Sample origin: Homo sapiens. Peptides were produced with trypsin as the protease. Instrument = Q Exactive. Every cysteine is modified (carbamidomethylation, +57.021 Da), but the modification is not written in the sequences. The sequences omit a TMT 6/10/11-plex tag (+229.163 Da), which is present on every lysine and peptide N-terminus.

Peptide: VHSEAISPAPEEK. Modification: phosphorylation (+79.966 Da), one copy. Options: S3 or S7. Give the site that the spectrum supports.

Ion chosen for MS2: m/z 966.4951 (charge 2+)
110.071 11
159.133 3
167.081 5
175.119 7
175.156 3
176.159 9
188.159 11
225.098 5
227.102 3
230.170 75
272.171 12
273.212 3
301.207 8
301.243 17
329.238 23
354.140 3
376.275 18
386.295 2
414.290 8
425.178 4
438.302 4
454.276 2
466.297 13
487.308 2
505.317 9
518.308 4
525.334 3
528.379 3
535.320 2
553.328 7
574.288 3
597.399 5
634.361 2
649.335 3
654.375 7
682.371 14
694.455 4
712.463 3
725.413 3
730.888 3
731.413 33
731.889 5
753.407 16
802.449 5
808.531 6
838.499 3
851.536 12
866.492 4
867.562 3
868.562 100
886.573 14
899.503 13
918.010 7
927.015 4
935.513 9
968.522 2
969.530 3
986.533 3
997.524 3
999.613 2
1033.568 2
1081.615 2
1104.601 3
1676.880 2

A modification at S7 accounts for b3 at 553.328, b4 at 682.371 and b6 at 866.492, whereas one at S3 does not. It sits on S7: VHSEAIS(ph)PAPEEK.

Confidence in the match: confident
Assigned peaks: 376.275 is y1 | 505.317 is y2 | 634.361 is y3 | 731.413 is y4 | 802.449 is y5 | 899.503 is y6 | 329.238 is b1 | 466.297 is b2 | 553.328 is b3 | 682.371 is b4 | 753.407 is b5 | 866.492 is b6 | 487.308 is y2-H2O | 968.522 is y7-H3PO4 | 1081.615 is y8-H3PO4 | 535.320 is b3-H2O | 935.513 is b7-H3PO4 | 301.243 is a1 | 438.302 is a2 | 525.334 is a3 | 654.375 is a4 | 725.413 is a5 | 838.499 is a6 | 354.140 is int. HSE | 425.178 is int. HSEA | 110.071 is H immonium | 230.170 is intact tag | 969.530 is y7-H3PO4 M+1